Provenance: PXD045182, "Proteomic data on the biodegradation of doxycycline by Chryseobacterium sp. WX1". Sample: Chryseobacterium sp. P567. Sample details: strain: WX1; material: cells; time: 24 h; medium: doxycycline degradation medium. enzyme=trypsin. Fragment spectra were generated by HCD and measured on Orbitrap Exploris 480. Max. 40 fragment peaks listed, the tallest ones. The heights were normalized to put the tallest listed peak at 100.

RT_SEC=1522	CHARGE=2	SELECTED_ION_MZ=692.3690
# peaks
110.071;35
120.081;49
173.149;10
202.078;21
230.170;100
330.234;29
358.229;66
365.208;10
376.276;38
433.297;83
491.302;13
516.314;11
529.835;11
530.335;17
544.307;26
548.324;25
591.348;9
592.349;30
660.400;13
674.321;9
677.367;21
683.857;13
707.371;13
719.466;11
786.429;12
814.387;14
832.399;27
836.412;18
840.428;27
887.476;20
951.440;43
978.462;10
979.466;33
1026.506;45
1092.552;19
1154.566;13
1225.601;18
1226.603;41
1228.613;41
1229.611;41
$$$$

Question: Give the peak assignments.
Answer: 376.276 is y1+ +K[TMT6plex], 433.297 is y2+ +G, 548.324 is y3+ +D, 677.367 is y4+ +E, 840.428 is y5+ +Y, 1026.506 is y6+ +W, 358.229 is b1+ +[TMT6plex]-Q, 544.307 is b2+ +W, 707.371 is b3+ +Y, 836.412 is b4+ +E, 951.440 is b5+ +D, 330.234 is a1+, 516.314 is a2+, 683.857 is parent-NH3++, 230.170 is intact tag

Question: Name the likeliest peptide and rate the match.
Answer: [TMT6plex]-QWYEDGK[TMT6plex]
Posterior probability: 99%

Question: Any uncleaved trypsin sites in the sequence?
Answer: No missed cleavages.